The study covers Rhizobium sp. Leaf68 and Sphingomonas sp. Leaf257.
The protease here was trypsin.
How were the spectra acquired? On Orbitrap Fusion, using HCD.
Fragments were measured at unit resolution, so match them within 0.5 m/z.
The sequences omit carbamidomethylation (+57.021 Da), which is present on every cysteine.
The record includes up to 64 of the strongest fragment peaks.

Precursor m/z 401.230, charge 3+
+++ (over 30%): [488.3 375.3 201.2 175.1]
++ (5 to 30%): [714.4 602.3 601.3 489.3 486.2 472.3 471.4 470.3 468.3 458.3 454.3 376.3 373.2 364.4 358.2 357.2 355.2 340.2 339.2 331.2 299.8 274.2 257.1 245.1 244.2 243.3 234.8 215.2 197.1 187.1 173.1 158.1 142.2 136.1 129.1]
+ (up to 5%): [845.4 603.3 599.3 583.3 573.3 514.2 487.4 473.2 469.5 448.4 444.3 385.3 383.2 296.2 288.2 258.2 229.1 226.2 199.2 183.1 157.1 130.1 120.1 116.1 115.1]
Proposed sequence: KMDLLLAANGR
ID confidence: 0.60
Lower-ranked matches: LRSELDLAAGR as its M+1 isotope (confidence 0.10)
The fragments do not clearly separate these candidates.
Labelled peaks for the leading candidate: 157.1 [y1-H2O] | 158.1 [y1-NH3] | 175.1 [y1] | 375.3 [b3] | 376.3 [b3+i] | 470.3 [b4-H2O] | 486.2 [b9²⁺] | 488.3 [y5 or b4] | 601.3 [y6 or b5] | 714.4 [y7 or b6]